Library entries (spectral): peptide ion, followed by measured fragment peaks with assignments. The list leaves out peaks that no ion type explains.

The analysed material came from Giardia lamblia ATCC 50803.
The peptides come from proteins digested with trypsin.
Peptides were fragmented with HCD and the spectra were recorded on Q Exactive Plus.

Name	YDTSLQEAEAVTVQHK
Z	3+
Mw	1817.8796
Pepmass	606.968
pic 129.102 / 304 y1-H2O; pic 136.076 / 999 Y immonium; pic 147.113 / 119 y1; pic 173.128 / 142 int SL-CO
pic 201.124 / 145 int SL; pic 242.150 / 117 int LQ; pic 251.102 / 276 a2; pic 258.108 / 97 int QE
pic 279.097 / 360 b2; pic 284.171 / 164 y2; pic 412.229 / 109 y3; pic 511.301 / 100 y4
pic 611.318 / 106 y11-H2O^2+; pic 611.813 / 114 y11-NH3^2+; pic 612.349 / 359 y5; pic 711.419 / 176 y6
pic 782.454 / 206 y7; pic 911.497 / 163 y8; pic 982.531 / 178 y9; pic 1111.574 / 160 y10
END
Estimated probability: 99%

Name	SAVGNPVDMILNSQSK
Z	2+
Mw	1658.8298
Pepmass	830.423
pic 129.102 / 234 y1-H2O; pic 147.113 / 179 y1; pic 159.076 / 274 b2; pic 169.133 / 260 int PV-CO
pic 197.129 / 147 int PV; pic 199.181 / 290 int IL-CO; pic 200.139 / 191 int LN-CO; pic 227.175 / 121 int IL
pic 228.134 / 122 int LN; pic 258.145 / 211 b3; pic 271.141 / 223 int VGN; pic 315.168 / 121 b4
pic 412.179 / 157 b5-NH3; pic 429.213 / 134 b5; pic 449.236 / 141 y4; pic 563.279 / 225 y5
pic 616.324 / 209 y11^2+; pic 676.363 / 344 y6; pic 789.451 / 185 y7; pic 920.485 / 199 y8
pic 1035.514 / 411 y9; pic 1134.575 / 123 y10; pic 1214.616 / 116 y11-NH3; pic 1231.634 / 999 y11
pic 1345.687 / 123 y12; pic 1402.704 / 182 y13
END
Estimated probability: 99%